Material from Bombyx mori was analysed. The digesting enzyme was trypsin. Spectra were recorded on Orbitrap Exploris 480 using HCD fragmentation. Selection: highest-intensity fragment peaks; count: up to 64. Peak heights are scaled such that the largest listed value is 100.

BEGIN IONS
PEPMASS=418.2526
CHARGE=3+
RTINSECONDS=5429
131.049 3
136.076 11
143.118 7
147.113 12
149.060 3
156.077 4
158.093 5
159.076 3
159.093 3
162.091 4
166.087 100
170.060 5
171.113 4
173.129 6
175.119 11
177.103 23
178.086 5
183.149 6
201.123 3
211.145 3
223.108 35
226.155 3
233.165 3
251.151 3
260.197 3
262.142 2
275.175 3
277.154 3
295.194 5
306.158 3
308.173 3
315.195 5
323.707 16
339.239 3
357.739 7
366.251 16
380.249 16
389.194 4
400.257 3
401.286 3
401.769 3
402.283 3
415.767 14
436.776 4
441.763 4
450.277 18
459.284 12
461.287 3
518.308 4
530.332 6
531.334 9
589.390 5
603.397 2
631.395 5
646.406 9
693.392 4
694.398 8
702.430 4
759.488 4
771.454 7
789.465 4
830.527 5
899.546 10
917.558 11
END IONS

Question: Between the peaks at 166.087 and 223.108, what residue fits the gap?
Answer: Here the gap is 57.021, a match for glycine (G) with its residue mass of 57.021.

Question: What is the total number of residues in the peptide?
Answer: Number of residues: 12.

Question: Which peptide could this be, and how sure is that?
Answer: KPILHGLASLGF (confidence 0.99)

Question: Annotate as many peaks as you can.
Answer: 166.087 y1+ +F, 223.108 y2+ +G, 226.155 b2+ +KP, 339.239 b3+ +I, 589.390 b5+ +LH, 295.194 b5++, 646.406 b6+ +G, 323.707 b6++, 759.488 b7+ +L, 380.249 b7++, 830.527 b8+ +A, 415.767 b8++, 917.558 b9+ +S, 459.284 b9++, 315.195 b6-NH3++, 899.546 b9-H2O+, 450.277 b9-H2O++, 143.118 internal-GL-CO, 159.076 internal-AS, 171.113 internal-GL, 173.129 internal-SL-CO, 183.149 internal-PI-CO, 201.123 internal-SL, 211.145 internal-PI, 251.151 internal-LH, 308.173 internal-LHG, 461.287 internal-PILH, 518.308 internal-PILHG, 631.395 internal-PILHGL

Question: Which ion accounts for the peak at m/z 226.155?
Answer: m/z 226.155 corresponds to b2+, i.e. the first 2 residues (KP), charge 1+.

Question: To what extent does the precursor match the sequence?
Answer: theoretical_mz=418.2519; error=+1.6 ppm.

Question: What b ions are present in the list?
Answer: b2, b3, b5, b6, b7, b8 and b9.